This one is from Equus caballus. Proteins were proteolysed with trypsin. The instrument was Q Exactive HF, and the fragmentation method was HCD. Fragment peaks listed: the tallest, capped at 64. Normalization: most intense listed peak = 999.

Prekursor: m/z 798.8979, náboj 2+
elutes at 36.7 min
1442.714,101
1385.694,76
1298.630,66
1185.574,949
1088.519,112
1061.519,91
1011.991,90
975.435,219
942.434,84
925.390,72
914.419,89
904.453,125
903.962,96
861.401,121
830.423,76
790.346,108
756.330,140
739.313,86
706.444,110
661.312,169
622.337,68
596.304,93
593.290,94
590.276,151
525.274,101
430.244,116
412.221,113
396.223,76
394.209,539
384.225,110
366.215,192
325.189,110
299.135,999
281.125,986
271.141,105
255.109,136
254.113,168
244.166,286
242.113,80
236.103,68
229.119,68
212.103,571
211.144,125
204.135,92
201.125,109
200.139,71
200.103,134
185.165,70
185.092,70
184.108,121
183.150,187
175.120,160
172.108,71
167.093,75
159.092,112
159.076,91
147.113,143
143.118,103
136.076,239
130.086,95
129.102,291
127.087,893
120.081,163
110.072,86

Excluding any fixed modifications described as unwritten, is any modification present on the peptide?
Affirmative: carbamidomethylation on the N-terminus and carbamidomethylation on C11.

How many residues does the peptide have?
Its length is 14 residues.

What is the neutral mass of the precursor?
1595.781 Da, the result of (m/z minus 1.00728) times 2.

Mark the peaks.
a1: 127.087
y1-H2O: 129.102
y1-NH3: 130.086
y1: 147.113
immonium W: 159.092
internal LP-CO: 183.150
a2: 184.108
internal SL: 201.125
internal LP: 211.144
b2: 212.103
y2: 244.166
a3: 271.141
b3-H2O: 281.125
b3: 299.135
internal PLN: 325.189
a4: 384.225
b4-H2O: 394.209
internal PLNA: 396.223
b4: 412.221
y3: 430.244
y4: 590.276
y10++: 593.290
internal PLNAEA: 596.304
y5: 661.312
y7: 861.401
y8: 975.435
y9: 1088.519
y10: 1185.574
y12: 1385.694
y13: 1442.714

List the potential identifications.
(cam)-PGSLPLNAEAC(cam)WPK
Confidence: 0.85
Alternatives: n/a

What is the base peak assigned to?
The peak at m/z 299.135 comes from b3, that is, the first 3 residues (PGS), charge 1+.

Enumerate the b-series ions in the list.
b2, b3 and b4.